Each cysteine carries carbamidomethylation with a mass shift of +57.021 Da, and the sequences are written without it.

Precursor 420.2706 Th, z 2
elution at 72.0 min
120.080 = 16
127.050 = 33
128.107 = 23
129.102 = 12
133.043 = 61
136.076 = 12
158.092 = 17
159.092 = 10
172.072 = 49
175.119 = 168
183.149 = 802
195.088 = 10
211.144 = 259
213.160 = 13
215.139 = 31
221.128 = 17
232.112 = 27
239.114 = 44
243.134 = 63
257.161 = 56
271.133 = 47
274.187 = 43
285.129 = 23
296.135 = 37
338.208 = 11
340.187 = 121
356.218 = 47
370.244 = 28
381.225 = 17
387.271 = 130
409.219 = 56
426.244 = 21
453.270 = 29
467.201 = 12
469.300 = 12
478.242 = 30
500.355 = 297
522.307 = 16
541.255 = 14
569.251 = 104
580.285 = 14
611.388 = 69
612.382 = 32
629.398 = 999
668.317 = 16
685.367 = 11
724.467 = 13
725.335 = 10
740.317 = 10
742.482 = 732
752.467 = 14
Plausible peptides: {"PLEIIVR": "high, 99%"}
Molecular formula: C39H70N10O10; Calculated mass: 838.5276 Da; Share of listed intensity explained: 83%; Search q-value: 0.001; Source protein: Complement C3 (LOC127354389, A0A8C4HN87); Position in protein: 805-811; Protein's organism: Dicentrarchus labrax; Precursor neutral mass: 838.527 Da; Residues whose order the peaks leave open: none
Interpreted peaks: 175.119 is y1+, 274.187 is y2+, 387.271 is y3+, 500.355 is y4+, 629.398 is y5+, 742.482 is y6+, 211.144 is b2+, 340.187 is b3+, 453.270 is b4+, 158.092 is y1-NH3+, 257.161 is y2-NH3+, 370.244 is y3-NH3+, 611.388 is y5-H2O+, 724.467 is y6-H2O+, 183.149 is a2+, 213.160 is int. IV, 215.139 is int. LE-CO, 243.134 is int. LE, 338.208 is int. LEI-H2O, 356.218 is int. LEI, 469.300 is int. LEII

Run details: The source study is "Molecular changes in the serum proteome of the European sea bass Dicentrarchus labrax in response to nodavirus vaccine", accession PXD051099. Sample source (organism): Dicentrarchus labrax. Experimental condition: material: blood serum. Cleaved with trypsin. Instrument for these spectra: Orbitrap Exploris 480.